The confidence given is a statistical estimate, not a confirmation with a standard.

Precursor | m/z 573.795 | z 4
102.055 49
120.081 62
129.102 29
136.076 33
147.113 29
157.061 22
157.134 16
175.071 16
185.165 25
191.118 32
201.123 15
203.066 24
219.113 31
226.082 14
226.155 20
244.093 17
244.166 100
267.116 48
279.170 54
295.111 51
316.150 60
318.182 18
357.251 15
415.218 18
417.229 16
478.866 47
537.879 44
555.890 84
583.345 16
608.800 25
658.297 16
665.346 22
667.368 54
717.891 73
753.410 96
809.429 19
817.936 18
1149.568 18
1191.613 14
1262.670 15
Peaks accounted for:
- y1, 147.113
- y2, 244.166
- y3, 357.251
- y5, 583.345
- y11++, 667.368
- y12++, 717.891
- y13++, 753.410
- y14++, 817.936
- b2, 203.066
- b3, 316.150
- b4, 415.218
- y1-H2O, 129.102
- y2-H2O, 226.155
- a2, 175.071
- internal-NE-H2O, 226.082
- internal-NE, 244.093
- immonium E, 102.055
- immonium F, 120.081
- immonium Y, 136.076
Ranked matches:
* SDLVNEEATGQFRVYPELPK (prob. 0.99)
Modifications: none
Calculated mass: 2291.1434 Da
Share of listed intensity explained: 54%
Bond coverage: 11 of 19
Protein match: Cell adhesion molecule CEACAM5 (CEACAM5, P06731)
Position in protein: 127-146
Species: Homo sapiens
Residues the ladder does not order: S1-D2, N5-E6, G10-Y15, P16-E17

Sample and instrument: The biological source of the sample is Homo sapiens. The sample: material: colorectal tissue, microdissected cells (FFPE); clinical group: cancer. The proteins underwent trypsin digestion. Fragmented using HCD.